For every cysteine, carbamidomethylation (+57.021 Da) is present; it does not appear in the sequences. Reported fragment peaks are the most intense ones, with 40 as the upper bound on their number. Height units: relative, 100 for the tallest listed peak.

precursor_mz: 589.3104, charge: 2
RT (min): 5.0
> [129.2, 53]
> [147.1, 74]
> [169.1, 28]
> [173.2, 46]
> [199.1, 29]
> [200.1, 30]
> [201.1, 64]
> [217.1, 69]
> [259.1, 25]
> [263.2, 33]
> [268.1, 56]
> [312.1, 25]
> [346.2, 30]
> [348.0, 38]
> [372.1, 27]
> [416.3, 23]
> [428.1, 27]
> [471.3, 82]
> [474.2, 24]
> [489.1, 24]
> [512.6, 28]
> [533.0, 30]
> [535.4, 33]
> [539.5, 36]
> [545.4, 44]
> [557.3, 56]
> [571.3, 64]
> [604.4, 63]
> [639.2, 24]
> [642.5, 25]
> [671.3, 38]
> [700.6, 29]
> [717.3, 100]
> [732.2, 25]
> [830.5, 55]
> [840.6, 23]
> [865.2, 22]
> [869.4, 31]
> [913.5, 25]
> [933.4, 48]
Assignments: 147.1 is y1 | 346.2 is y3 | 604.4 is y5 | 717.3 is y6 | 830.5 is y7 | 489.1 is y8(2+) | 201.1 is b2 | 348.0 is b3 | 129.2 is y1-H2O | 173.2 is a2
Best match: AEM(ox)LLEEAKK - 99%
Molecular formula: C50H88N12O18S
Explained intensity: 34%
Cleavages seen: 6 of 9
Measured neutral mass: 1176.606 Da
Order taken from the database: A1-E2, A8-K9

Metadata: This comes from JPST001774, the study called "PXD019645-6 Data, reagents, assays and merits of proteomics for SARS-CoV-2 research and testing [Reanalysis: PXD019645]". Protein digestion was performed with trypsin. Acquisition was done on Orbitrap Fusion Lumos. MS2 resolution: low (0.5 m/z tolerance).